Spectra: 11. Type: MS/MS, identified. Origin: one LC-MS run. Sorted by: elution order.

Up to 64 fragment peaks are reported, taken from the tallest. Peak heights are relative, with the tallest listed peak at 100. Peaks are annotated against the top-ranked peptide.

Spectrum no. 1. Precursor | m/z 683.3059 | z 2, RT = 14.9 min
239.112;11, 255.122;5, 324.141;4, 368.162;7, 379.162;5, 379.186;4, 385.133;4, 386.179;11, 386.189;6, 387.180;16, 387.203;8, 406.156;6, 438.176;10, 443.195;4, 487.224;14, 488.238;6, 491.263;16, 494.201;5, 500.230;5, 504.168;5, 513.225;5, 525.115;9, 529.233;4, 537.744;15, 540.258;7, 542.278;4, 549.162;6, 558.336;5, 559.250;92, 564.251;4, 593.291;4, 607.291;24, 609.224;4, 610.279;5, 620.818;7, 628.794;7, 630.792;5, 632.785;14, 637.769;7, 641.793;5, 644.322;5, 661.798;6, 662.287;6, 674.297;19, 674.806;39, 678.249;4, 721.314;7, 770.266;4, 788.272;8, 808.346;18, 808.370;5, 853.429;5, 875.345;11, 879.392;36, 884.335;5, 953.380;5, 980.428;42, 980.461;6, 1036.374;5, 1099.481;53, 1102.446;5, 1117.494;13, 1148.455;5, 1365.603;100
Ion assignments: y4+ = 491.263 | y6+ +DD = 721.314 | y7+ +S = 808.346 | y8+ +A = 879.392 | y9+ +T = 980.428 | y10+ +H = 1117.494 | y10++ = 559.250 | y11++ +F = 632.785 | b3+ +TFH = 386.179 | b4+ +T = 487.224 | b8+ = 875.345 | b8++ = 438.176 | b10+ +C(+57.02)I = 1148.455 | y10-H2O+ = 1099.481 | b5-H2O+ = 540.258 | p-H2O++ = 674.297 | p-NH3++ = 674.806 | p+ = 1365.603 | internal-HT = 239.112
Candidate peptides:
1. TFHTASDDC(+57.02)IAK | near certain
Intensity explained: 65%
Observed mass: 1364.597 Da
Stretches of unproven order: C9-I10, A11-K12

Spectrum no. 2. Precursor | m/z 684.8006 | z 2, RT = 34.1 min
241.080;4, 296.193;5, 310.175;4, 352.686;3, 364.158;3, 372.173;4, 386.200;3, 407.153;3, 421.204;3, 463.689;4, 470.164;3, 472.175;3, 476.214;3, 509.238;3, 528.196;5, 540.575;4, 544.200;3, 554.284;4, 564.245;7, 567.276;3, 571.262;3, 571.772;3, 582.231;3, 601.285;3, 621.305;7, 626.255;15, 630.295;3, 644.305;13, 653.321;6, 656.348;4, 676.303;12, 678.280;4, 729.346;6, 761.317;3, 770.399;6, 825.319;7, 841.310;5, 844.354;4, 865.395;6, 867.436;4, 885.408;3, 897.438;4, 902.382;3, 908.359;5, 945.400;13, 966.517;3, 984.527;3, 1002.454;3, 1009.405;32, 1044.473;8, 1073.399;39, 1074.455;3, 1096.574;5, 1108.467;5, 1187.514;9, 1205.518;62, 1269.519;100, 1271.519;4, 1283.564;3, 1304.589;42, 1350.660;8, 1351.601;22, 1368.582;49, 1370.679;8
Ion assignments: y4+ = 564.245 | y5+ +N = 678.280 | y6+ +M(+15.99) = 825.319 | y8+ +TM(+15.99) = 1073.399 | y10+ +PV = 1269.519 | b3+ +VPV = 296.193 | y6-CH4SO+ = 761.317 | y7-CH4SO+ = 908.359 | y8-CH4SO+ = 1009.405 | y8-H2O++ = 528.196 | y9-CH4SO+ = 1108.467 | y10-CH4SO+ = 1205.518 | y10-H2O++ = 626.255 | p+ = 1368.582
Candidate peptides:
1. VPVTM(+15.99)M(+15.99)NMEER | near certain
Intensity explained: 54%
Observed mass: 1367.587 Da
Stretches of unproven order: P2-V3, T4-M5, M8-R11

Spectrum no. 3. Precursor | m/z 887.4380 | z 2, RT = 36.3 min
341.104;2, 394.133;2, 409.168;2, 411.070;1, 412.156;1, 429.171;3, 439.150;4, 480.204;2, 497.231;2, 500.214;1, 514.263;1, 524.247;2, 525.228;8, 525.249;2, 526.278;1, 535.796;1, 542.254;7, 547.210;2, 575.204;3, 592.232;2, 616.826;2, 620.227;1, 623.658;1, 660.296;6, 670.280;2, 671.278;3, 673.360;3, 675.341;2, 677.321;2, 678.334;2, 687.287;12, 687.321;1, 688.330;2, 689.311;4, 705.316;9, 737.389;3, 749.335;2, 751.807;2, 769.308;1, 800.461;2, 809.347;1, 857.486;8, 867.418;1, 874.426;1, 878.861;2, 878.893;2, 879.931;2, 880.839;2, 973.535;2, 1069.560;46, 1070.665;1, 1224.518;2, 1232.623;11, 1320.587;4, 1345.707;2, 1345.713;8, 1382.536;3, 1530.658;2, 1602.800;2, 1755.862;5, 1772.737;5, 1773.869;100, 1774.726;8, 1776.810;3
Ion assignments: y7+ = 800.461 | y8+ +G = 857.486 | y10+ +PD = 1069.560 | y11+ +Y = 1232.623 | y11++ = 616.826 | y12+ +L = 1345.713 | y12++ = 673.360 | y14++ +GA = 737.389 | y15+ +E = 1602.800 | b5+ = 429.171 | b6+ +L = 542.254 | b7+ +Y = 705.316 | y10-H2O++ = 526.278 | b4-NH3+ = 341.104 | b6-H2O+ = 524.247 | b6-NH3+ = 525.228 | b7-H2O+ = 687.321 | a6+ = 514.263 | a7+ = 677.321 | p+ = 1773.869
Candidate peptides:
1. GNEGALYPDGTGPELKR | very likely
Intensity explained: 66%
Observed mass: 1772.861 Da
Stretches of unproven order: G1-N2, G4-A5, P8-D9, T11-R17

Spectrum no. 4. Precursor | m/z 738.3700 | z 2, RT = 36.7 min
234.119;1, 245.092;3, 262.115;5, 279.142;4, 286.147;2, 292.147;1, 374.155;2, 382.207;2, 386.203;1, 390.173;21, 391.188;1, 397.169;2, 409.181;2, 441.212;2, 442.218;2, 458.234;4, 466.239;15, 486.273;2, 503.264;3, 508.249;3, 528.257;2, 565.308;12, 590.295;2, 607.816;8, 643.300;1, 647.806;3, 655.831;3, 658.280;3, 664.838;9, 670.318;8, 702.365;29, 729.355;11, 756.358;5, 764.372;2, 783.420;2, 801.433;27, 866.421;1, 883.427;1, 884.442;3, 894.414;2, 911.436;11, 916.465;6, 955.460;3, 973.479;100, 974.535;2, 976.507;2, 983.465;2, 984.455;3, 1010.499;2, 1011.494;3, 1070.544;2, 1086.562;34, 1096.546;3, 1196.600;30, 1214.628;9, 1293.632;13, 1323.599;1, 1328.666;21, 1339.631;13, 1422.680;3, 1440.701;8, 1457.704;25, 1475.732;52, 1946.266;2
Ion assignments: y3+ +YQR = 466.239 | y4+ +V = 565.308 | y5+ +H = 702.365 | y6+ +V = 801.433 | y7+ +D = 916.465 | y8+ +G = 973.479 | y9+ +I = 1086.562 | y10+ +Q = 1214.628 | y10++ = 607.816 | y11+ +N = 1328.666 | y11++ = 664.838 | b2+ +FN = 262.115 | b3+ +Q = 390.173 | b4+ +I = 503.264 | b8+ = 911.436 | b9+ +V = 1010.499 | y2-NH3+ = 286.147 | y8-H2O+ = 955.460 | y10-H2O+ = 1196.600 | y11-H2O++ = 655.831 | b2-NH3+ = 245.092 | b6-NH3+ = 658.280 | b7-H2O+ = 756.358 | b8-NH3+ = 894.414 | a2+ = 234.119 | p-H2O++ = 729.355 | p+ = 1475.732 | internal-GDVH = 409.181 | internal-HVYQ = 528.257
Candidate peptides:
1. FNQIGDVHVYQR | near certain
Intensity explained: 76%
Observed mass: 1474.725 Da
Stretches of unproven order: Y10-R12

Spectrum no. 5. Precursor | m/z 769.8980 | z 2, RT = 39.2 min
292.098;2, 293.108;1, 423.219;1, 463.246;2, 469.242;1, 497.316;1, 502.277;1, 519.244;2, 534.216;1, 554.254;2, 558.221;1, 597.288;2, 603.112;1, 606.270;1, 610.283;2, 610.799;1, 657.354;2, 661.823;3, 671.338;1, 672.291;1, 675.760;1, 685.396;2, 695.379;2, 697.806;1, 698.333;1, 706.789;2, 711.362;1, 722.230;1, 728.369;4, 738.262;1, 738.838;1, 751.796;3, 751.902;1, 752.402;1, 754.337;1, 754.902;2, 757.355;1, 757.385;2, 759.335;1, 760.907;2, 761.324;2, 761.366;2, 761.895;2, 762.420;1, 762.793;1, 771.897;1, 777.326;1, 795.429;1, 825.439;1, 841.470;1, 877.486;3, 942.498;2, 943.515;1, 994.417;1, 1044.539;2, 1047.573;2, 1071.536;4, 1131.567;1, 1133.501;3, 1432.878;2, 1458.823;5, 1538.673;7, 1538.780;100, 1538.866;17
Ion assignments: y5+ = 597.288 | y6+ +T = 698.333 | b6+ = 728.369 | b7+ +I = 841.470 | b8+ +T = 942.498 | b9+ +E = 1071.536 | y9-H2O++ = 502.277 | b6-NH3+ = 711.362 | b8-NH3++ = 463.246 | p-H2O++ = 760.907 | p-NH3++ = 761.366 | p+ = 1538.780
Candidate peptides:
1. TRMEPIITEYSAK | very likely
Intensity explained: 53%
Observed mass: 1537.781 Da
Stretches of unproven order: T1-I6, Y10-K13

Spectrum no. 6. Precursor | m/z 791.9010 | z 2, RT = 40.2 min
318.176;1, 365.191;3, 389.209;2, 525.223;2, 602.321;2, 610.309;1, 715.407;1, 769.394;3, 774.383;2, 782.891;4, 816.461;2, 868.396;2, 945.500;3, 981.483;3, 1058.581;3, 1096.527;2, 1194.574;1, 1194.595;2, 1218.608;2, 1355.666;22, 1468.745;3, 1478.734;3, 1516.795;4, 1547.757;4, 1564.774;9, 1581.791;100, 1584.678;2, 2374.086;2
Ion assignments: y3+ +GNK = 318.176 | y4+ +A = 389.209 | y6+ +NV = 602.321 | y7+ +L = 715.407 | y8+ +T = 816.461 | y9+ +E = 945.500 | y10+ +L = 1058.581 | y11+ +C(+57.02) = 1218.608 | y12+ +H = 1355.666 | y13+ +L = 1468.745 | b3+ +NLH = 365.191 | b4+ +C(+57.02) = 525.223 | b7+ +LET = 868.396 | b8+ +L = 981.483 | b10+ +NV = 1194.595 | p-H2O++ = 782.891
Candidate peptides:
1. NLHC(+57.02)LETLNVAGNK | near certain
Intensity explained: 30%
Observed mass: 1581.787 Da
Stretches of unproven order: N9-V10, G12-K14

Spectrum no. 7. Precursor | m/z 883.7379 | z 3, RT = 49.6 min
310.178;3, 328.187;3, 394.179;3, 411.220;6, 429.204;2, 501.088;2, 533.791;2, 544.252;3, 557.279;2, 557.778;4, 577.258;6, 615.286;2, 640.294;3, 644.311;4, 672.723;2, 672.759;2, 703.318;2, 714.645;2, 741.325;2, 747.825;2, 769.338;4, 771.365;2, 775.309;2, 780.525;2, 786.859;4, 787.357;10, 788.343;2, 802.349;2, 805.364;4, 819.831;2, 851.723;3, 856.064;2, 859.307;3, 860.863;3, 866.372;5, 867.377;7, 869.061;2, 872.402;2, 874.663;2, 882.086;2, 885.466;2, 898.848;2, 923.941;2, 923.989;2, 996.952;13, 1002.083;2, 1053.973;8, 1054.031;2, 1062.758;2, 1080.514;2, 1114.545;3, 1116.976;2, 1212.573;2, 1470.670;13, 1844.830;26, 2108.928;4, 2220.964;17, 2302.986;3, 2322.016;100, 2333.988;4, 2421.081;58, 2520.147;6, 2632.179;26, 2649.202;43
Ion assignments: y3+ +SC(+57.02)K = 394.179 | y5+ +HI = 644.311 | y9++ = 557.279 | y13+ = 1470.670 | y15++ +C(+57.02)T = 866.372 | y16+ +L = 1844.830 | y19+ +DNF = 2220.964 | y20+ +T = 2322.016 | y21+ +V = 2421.081 | y22+ +V = 2520.147 | b3+ +EVV = 328.187 | b5+ +TD = 544.252 | b7+ +NF = 805.364 | y6-H2O+ = 741.325 | b3-H2O+ = 310.178 | b4-H2O+ = 411.220 | b6-H2O+ = 640.294 | b7-H2O+ = 787.357 | b7-NH3+ = 788.343 | p+ = 2649.202
Candidate peptides:
1. EVVTDNFLC(+57.02)TGGQDPTRDHISC(+57.02)K | near certain
Intensity explained: 67%
Observed mass: 2648.192 Da
Stretches of unproven order: N6-F7, C9-T10, G11-D14, P15-D18, H19-I20, S21-K23

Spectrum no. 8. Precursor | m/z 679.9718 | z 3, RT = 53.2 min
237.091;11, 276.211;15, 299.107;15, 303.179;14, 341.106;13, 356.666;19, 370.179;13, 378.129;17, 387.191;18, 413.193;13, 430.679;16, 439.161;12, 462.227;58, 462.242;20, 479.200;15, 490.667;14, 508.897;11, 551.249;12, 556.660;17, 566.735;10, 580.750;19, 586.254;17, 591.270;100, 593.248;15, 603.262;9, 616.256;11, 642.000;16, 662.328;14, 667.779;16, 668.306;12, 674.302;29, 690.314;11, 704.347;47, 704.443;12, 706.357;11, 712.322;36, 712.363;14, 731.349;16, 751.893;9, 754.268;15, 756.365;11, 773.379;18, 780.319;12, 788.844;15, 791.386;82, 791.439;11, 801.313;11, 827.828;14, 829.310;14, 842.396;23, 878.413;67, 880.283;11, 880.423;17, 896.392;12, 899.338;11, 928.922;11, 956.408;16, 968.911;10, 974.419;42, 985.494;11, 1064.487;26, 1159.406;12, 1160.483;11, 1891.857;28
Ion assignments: y4+ = 462.227 | y5+ +E = 591.270 | y6+ +I = 704.347 | y7+ +S = 791.386 | y8+ +S = 878.413 | y9+ +W = 1064.487 | b6+ = 712.322 | b6++ = 356.666 | b8+ +FD = 974.419 | b9+ +W = 1160.483 | b9++ = 580.750 | b11++ +SS = 667.779 | b13++ +IE = 788.844 | y3-H2O+ = 387.191 | y7-H2O+ = 773.379 | b8-H2O+ = 956.408 | b8-NH3++ = 479.200 | b13-NH3++ = 780.319 | p-NH3+++ = 674.302 | internal-DFD = 378.129
Candidate peptides:
1. KPENQDFDWSSIEGETR | very likely
Intensity explained: 53%
Observed mass: 2036.894 Da
Stretches of unproven order: K1-D6, F7-D8, G14-R17

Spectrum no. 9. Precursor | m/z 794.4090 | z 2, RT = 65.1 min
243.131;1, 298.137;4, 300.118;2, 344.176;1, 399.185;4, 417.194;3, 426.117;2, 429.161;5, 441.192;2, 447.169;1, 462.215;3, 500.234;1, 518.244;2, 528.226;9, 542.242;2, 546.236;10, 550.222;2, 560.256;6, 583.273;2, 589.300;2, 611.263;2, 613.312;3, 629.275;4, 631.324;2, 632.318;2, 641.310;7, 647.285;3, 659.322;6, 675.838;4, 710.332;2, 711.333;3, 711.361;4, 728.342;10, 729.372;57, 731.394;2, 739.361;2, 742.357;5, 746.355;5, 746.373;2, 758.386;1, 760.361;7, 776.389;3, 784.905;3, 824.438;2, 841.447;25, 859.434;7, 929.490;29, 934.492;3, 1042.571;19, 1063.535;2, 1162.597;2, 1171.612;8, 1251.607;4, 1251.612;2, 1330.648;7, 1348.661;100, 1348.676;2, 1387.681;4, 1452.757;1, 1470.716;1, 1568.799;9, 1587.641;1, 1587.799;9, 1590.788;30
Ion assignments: y4+ = 462.215 | y6+ +GL = 632.318 | y7+ +P = 729.372 | y9+ +SL = 929.490 | y10+ +L = 1042.571 | y11+ +E = 1171.612 | y13+ +DT = 1387.681 | b4+ = 417.194 | b5+ +E = 546.236 | b6+ +L = 659.322 | b7+ +S = 746.355 | b8+ +L = 859.434 | y7-H2O+ = 711.361 | y8-H2O+ = 824.438 | y14-H2O+ = 1470.716 | b3-H2O+ = 298.137 | b4-H2O+ = 399.185 | b5-H2O+ = 528.226 | b6-H2O+ = 641.310 | b7-H2O+ = 728.342 | a5+ = 518.244 | a6+ = 631.324 | p+ = 1587.799 | internal-EL = 243.131 | internal-TDTE = 447.169
Candidate peptides:
1. VTDTELSLPGLEEGK | near certain
Intensity explained: 45%
Observed mass: 1586.803 Da
Stretches of unproven order: V1-T2, D3-T4, G10-L11, E12-K15

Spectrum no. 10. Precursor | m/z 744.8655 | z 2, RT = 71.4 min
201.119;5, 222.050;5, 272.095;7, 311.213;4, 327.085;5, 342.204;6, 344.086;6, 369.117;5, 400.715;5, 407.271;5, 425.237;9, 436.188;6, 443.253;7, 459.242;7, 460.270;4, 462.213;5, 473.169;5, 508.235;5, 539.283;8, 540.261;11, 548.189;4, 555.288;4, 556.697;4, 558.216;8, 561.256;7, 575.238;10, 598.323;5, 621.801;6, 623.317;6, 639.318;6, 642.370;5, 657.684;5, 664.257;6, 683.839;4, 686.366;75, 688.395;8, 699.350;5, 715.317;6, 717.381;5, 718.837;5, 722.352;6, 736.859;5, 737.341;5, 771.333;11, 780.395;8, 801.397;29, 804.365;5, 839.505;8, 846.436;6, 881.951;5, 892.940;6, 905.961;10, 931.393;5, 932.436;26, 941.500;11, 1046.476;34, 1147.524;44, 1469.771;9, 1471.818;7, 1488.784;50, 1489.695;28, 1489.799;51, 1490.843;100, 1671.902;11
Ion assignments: y4+ = 460.270 | y6+ +PE = 686.366 | y7+ +D = 801.397 | y8+ +M = 932.436 | y9+ +N = 1046.476 | y10+ +T = 1147.524 | b3+ +DLL = 342.204 | b4+ +T = 443.253 | y11-H2O++ = 621.801 | b4-H2O+ = 425.237 | b5-H2O+ = 539.283 | b5-NH3+ = 540.261 | internal-MDPE = 473.169
Candidate peptides:
1. DLLTNMDPEIEAK | near certain
Intensity explained: 34%
Observed mass: 1487.716 Da
Stretches of unproven order: D1-L3, P8-E9, I10-K13

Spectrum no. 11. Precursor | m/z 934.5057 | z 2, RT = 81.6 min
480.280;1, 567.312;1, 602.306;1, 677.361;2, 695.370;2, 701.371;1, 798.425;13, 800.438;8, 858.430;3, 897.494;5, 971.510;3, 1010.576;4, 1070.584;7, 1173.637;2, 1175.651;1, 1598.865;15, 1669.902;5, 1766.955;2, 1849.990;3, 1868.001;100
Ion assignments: y5+ = 602.306 | y6+ +V = 701.371 | y7+ +P = 798.425 | y8+ +V = 897.494 | y9+ +I = 1010.576 | y10+ +Y = 1173.637 | y14+ = 1598.865 | y15+ +A = 1669.902 | y16+ +P = 1766.955 | b5+ = 480.280 | b6+ +S = 567.312 | b7+ +Q = 695.370 | b8+ +Y = 858.430 | b9+ +I = 971.510 | b10+ +V = 1070.584 | b7-H2O+ = 677.361 | p+ = 1868.001
Candidate peptides:
1. TPAPLSQYIVPVC(+57.02)LPGR | near certain
Intensity explained: 93%
Observed mass: 1866.997 Da
Stretches of unproven order: P4-L5, C13-R17

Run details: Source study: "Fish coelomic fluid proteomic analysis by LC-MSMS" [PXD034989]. Peptides were produced with trypsin as the protease. Mass spectrometer: timsTOF Pro.